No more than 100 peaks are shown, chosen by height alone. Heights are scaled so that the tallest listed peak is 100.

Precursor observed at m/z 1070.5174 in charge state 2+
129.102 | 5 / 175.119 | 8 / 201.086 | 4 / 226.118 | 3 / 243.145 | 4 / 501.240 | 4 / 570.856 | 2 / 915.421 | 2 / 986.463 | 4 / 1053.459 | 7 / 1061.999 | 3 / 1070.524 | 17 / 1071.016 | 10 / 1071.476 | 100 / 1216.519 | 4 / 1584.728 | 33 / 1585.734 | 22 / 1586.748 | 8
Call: AELNKPASIDDATGNAAPNDR (good, 90%)
PTMs: none
Formula: C87H142N28O35
Mass error: +0.5 ppm
Share of listed intensity explained: 40%
Bond coverage: 7 of 20
Protein match: Aspartyl aminopeptidase (A0A3Q7FNP5)
Position in protein: 188-208
Species: Solanum lycopersicum
Measured neutral mass: 2139.020 Da
Order taken from the database: A1-E2, L3-K5, P6-I9, T13-A17, P18-D20
Peak annotations:
ion	m/z
y1	175.119
y4	501.240
y9	915.421
y10	986.463
y12	1216.519
y16	1584.728
b2	201.086
p-NH3^2	1061.999
internal-NK	243.145
y16 isotope	1585.734
y16 2nd isotope	1586.748

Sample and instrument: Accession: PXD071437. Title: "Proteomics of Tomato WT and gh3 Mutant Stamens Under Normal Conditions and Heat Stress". Sample from Solanum lycopersicum. Conditions of this sample: strain: Micro-Tom; material: stamens from 10 mm floral buds. Cleaved with trypsin. Data acquired on Q Exactive.